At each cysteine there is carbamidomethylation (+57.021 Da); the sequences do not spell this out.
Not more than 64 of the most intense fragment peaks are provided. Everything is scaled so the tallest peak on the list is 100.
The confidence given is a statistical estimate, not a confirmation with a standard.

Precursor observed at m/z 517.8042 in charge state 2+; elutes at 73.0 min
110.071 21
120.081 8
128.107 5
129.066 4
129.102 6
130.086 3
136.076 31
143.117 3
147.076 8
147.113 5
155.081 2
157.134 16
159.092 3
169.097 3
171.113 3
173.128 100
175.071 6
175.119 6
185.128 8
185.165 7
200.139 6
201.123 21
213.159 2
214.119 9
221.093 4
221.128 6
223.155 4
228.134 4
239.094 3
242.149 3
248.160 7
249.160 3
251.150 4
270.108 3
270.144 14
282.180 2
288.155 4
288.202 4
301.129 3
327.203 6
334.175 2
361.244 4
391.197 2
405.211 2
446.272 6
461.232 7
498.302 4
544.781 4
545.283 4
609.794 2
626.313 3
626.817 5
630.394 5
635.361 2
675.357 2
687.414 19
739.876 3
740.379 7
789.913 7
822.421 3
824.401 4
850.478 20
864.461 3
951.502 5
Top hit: ALYGLATGLR 0.99
Chemical formula: C47H79N13O13 | Theoretical neutral mass: 1033.5920 Da | Error: +1.8 ppm | Bond coverage: 6 of 9 | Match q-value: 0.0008 | Protein match: Fatty acid synthase complex subunit beta (A0A0F7SU12) | Residues: 419-428 | Taxon: Phaffia rhodozyma | Neutral mass: 1033.594 Da | Residues the ladder does not order: A1-L2, L5-A6, T7-G8
Fragment annotation:
110.071 21 none
120.081 8 none
128.107 5 none
129.066 4 none
129.102 6 none
130.086 3 none
136.076 31 immonium Y
143.117 3 none
147.076 8 none
147.113 5 none
155.081 2 none
157.134 16 a2
159.092 3 none
169.097 3 none
171.113 3 none
173.128 100 none
175.071 6 none
175.119 6 y1
185.128 8 b2
185.165 7 none
200.139 6 none
201.123 21 none
213.159 2 none
214.119 9 none
221.093 4 none
221.128 6 none
223.155 4 none
228.134 4 none
239.094 3 none
242.149 3 internal GLA
248.160 7 none
249.160 3 none
251.150 4 none
270.108 3 none
270.144 14 none
282.180 2 none
288.155 4 none
288.202 4 y2
301.129 3 none
327.203 6 none
334.175 2 internal LYG
361.244 4 none
391.197 2 none
405.211 2 b4
446.272 6 y4
461.232 7 none
498.302 4 none
544.781 4 none
545.283 4 none
609.794 2 none
626.313 3 none
626.817 5 none
630.394 5 y6
635.361 2 none
675.357 2 none
687.414 19 y7
739.876 3 none
740.379 7 none
789.913 7 none
822.421 3 none
824.401 4 none
850.478 20 y8
864.461 3 none
951.502 5 none
Another precursor seems to contribute: SLSSLVNLYHSTQHHITK (4+, m/z 517.03): y1 = 147.113, b2 = 201.123, y2 = 248.160, b3 = 288.155, y3 = 361.244, y4 = 498.302, y5 = 635.361, y8 = 951.502

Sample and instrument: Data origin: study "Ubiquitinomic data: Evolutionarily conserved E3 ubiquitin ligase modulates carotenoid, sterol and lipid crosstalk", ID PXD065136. Source organism: Phaffia rhodozyma. Conditions of this sample: strain: CBS 6938; genotype: wild type; material: cells; time: 12 h culture; extract: K-ε-GG ubiquitin remnant peptide enrichment. The enzyme used for digestion was trypsin. MS2 spectra: HCD, acquired on Q Exactive HF-X.